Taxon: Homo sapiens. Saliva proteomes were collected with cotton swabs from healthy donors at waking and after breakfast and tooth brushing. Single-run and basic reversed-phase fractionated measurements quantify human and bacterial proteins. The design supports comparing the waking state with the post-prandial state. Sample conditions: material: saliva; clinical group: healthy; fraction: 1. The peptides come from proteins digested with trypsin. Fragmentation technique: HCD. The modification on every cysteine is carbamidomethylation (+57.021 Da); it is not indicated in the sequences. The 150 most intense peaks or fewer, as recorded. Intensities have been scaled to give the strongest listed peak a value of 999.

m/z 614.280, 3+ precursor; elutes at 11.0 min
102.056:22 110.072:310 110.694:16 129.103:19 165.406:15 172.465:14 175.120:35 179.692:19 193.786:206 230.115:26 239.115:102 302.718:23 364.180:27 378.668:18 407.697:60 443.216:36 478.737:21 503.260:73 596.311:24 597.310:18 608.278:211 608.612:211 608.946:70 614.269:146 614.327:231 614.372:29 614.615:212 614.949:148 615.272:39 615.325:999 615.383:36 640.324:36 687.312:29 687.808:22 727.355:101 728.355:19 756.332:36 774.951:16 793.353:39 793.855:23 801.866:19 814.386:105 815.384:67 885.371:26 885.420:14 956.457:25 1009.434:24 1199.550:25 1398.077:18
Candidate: HTQTSSGGQ(+0.98)AASSHEQAR
ID confidence: 0.99
PTMs: deamidation on Q9 | Molecular formula: C71H113N27O31 | Theoretical neutral mass: 1839.8096 Da | Intensity explained: 45% | Cleavages seen: 11 of 17 | From protein: Filaggrin (FLG, P20930) | Species: Homo sapiens
What each peak is: 110.07: H immonium, 608.28: precursor-H2O^3+, 608.61: precursor-H2O^3+ isotope, 814.39: y7, 239.12: b2, 727.36: y6, 503.26: y4, 608.95: precursor-H2O^3+ 2nd isotope, 815.38: y7 isotope, 407.70: y7^2+, 793.35: y16-NH3^2+, 756.33: b8, 640.32: y5, 443.22: y8^2+, 175.12: y1, 687.31: y14^2+, 364.18: y6^2+, 230.12: int TQ, 885.37: b9, 1199.55: y12, 956.46: y9, 1009.43: b11-H2O, 793.86: y16-NH3^2+ isotope, 102.06: E immonium, 687.81: y14^2+ isotope, 478.74: y9^2+, 801.87: y16^2+, 728.36: y6 isotope, 378.67: b8^2+, 885.42: y8